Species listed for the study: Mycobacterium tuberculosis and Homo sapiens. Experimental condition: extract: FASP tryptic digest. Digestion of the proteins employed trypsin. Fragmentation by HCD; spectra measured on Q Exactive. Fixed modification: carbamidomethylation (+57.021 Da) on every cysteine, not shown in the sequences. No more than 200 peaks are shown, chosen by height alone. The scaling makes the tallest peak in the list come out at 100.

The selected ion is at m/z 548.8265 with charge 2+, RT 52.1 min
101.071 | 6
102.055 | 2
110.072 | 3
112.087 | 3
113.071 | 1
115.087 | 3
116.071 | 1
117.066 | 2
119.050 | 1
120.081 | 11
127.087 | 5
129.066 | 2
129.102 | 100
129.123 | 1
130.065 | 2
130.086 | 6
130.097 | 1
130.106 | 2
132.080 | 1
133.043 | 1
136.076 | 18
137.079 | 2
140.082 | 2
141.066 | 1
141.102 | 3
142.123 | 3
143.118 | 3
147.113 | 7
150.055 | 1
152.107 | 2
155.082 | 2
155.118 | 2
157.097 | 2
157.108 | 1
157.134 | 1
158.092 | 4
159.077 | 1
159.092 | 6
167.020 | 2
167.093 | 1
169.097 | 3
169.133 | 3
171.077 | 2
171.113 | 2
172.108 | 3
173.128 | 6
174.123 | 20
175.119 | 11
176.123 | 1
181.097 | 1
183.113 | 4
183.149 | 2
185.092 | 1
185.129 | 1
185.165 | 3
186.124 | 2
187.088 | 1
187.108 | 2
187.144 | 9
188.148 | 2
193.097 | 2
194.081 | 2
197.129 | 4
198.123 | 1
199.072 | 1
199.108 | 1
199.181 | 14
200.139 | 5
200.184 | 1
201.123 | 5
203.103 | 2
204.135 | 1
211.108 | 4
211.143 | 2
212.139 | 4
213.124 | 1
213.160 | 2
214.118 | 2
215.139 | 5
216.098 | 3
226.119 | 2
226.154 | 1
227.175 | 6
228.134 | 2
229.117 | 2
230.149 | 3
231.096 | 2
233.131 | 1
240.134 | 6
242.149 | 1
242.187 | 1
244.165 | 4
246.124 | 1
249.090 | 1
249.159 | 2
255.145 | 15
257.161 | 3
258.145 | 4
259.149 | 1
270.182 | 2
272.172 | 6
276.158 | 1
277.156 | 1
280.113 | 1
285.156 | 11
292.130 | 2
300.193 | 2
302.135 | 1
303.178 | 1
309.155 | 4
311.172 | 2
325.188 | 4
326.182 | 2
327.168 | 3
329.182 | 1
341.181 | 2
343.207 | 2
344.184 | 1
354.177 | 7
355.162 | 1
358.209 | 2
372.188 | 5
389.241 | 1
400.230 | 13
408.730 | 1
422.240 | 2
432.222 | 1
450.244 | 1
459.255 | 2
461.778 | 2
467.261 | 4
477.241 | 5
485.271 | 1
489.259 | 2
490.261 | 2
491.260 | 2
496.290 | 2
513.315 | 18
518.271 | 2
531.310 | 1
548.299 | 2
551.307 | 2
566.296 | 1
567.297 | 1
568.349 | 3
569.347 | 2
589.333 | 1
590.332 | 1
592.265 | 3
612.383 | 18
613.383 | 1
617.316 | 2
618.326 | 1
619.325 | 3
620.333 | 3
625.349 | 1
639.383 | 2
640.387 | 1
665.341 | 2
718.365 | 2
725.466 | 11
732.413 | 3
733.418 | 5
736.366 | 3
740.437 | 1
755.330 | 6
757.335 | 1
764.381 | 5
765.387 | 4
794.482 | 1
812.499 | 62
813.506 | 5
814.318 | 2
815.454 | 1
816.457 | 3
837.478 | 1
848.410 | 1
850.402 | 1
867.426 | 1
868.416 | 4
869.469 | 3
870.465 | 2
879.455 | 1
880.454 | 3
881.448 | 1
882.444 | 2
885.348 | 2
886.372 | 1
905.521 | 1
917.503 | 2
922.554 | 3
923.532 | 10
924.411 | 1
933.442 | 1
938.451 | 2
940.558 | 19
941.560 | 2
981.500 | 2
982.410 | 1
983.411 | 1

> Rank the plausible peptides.
#1 GVQSLVLGAPR (99%)

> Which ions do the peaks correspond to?
175.12 y1 | 272.17 y2 | 343.21 y3 | 400.23 y4 | 513.32 y5 | 257.16 y5(2+) | 612.38 y6 | 725.47 y7 | 812.50 y8 | 940.56 y9 | 157.10 b2 | 285.16 b3 | 372.19 b4 | 485.27 b5 | 157.11 y1-18 | 158.09 y1-17 | 255.15 y2-17 | 326.18 y3-17 | 496.29 y5-17 | 794.48 y8-18 | 923.53 y9-17 | 461.78 y9-18(2+) | 354.18 b4-18 | 355.16 b4-17 | 467.26 b5-18 | 129.10 a2 | 129.07 internal GA | 141.10 internal AP-28 | 143.12 internal LG-28 | 169.10 internal AP | 171.11 internal LG | 173.13 internal SL-28 | 183.11 internal SL-18 | 185.17 internal LV-28 | 200.14 internal VQ-28 | 201.12 internal SL | 213.16 internal LV | 216.10 internal QS | 226.12 internal GAP | 228.13 internal VQ | 242.15 internal LGA | 270.18 internal VLG | 300.19 internal SLV | 311.17 internal QSL-18 | 329.18 internal QSL | 101.07 immonium Q | 112.09 immonium R-17 | 176.12 y1 iso1 | 613.38 y6 iso1 | 813.51 y8 iso1 | 941.56 y9 iso1

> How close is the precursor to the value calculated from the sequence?
The error is -1.5 ppm relative to the theoretical m/z of 548.8273.

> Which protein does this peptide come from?
Integrin alpha-X (ITGAX, P20702, Homo sapiens), residues 416 to 426.

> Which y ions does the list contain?
y1, y2, y3, y4, y5, y6, y7, y8 and y9.